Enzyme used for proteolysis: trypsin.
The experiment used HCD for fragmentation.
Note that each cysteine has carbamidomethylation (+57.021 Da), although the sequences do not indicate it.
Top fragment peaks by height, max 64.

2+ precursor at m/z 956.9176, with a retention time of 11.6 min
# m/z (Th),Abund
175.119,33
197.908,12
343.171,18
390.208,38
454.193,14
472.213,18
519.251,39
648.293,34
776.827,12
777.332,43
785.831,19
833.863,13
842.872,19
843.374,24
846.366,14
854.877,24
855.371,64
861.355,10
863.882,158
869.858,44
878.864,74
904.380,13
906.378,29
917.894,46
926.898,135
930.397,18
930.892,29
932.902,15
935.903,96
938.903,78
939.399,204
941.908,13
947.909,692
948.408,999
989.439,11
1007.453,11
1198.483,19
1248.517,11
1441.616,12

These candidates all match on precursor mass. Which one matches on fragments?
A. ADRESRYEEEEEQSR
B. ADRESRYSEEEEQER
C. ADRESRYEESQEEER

ADRESRYEEEEEQSR (A). Compare the matched b and y ions: 14 for A, 9 for B and 11 for C.

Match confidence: high, 99%
Peak annotations: 948.408 [prec-NH3++], 947.909 [prec-H2O++], 863.882 [y13++], 855.371 [y13-NH3++], 869.858 [b14++], 777.332 [y6], 519.251 [y4], 390.208 [y3], 648.293 [y5], 175.119 [y1], 906.378 [y7], 854.877 [y13-H2O++], 785.831 [y12++], 1198.483 [y9], 472.213 [b4], 343.171 [b3], 1441.616 [y11], 776.827 [y12-H2O++], 989.439 [b8-H2O], 1248.517 [b10-NH3], 1007.453 [b8]